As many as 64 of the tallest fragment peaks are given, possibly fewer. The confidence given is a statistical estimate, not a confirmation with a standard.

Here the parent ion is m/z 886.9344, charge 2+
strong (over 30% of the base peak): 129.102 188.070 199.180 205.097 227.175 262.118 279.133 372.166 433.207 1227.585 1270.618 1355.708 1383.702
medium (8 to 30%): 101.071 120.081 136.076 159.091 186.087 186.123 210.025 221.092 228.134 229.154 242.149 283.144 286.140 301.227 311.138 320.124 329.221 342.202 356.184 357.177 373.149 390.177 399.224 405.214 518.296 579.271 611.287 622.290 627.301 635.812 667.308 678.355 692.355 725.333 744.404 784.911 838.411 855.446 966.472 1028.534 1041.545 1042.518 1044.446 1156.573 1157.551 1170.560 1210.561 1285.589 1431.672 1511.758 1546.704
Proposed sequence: LIDGFPRNQDNLQGW
ID confidence: secure, 99%
Not ruled out: -
Mods: none; Molecular formula: C79H117N23O24; Mass error: -5.6 ppm; Share of listed intensity explained: 65%; Backbone bonds with an ion: 10 of 14; Protein match: UMP-CMP kinase (CMPK1, P30085); Species: Homo sapiens; Neutral mass: 1771.854 Da
What each peak is: 205.097 (y1); 262.118 (y2); 390.177 (y3); 1227.585 (y10); 1431.672 (y12); 1546.704 (y13); 227.175 (b2); 342.202 (b3); 399.224 (b4); 1041.545 (b9); 1156.573 (b10); 1270.618 (b11); 635.812 (b11++); 1383.702 (b12); 692.355 (b12++); 1511.758 (b13); 372.166 (y3-H2O); 373.149 (y3-NH3); 1210.561 (y10-NH3); 627.301 (b11-NH3++); 199.180 (a2); 1355.708 (a12); 186.087 (int(QG)); 228.134 (int(NL)); 242.149 (int(LQ)); 286.140 (int(IDG)); 320.124 (int(DGF)); 433.207 (int(IDGF)); 611.287 (int(PRNQD)); 725.333 (int(PRNQDN)); 101.071 (imm(Q)); 120.081 (imm(F)); 159.091 (imm(W))

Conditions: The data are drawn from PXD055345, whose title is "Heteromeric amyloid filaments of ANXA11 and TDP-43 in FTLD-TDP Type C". The sample is from Homo sapiens. Conditions of this sample: material: prefrontal cortex, sarkosyl-insoluble filament extract; clinical group: FTLD-TDP type C; extract: sarkosyl-insoluble, chymotrypsin digest; fraction: 1. Digestion: chymotrypsin. MS instrument: Q Exactive Plus | fragmentation: HCD.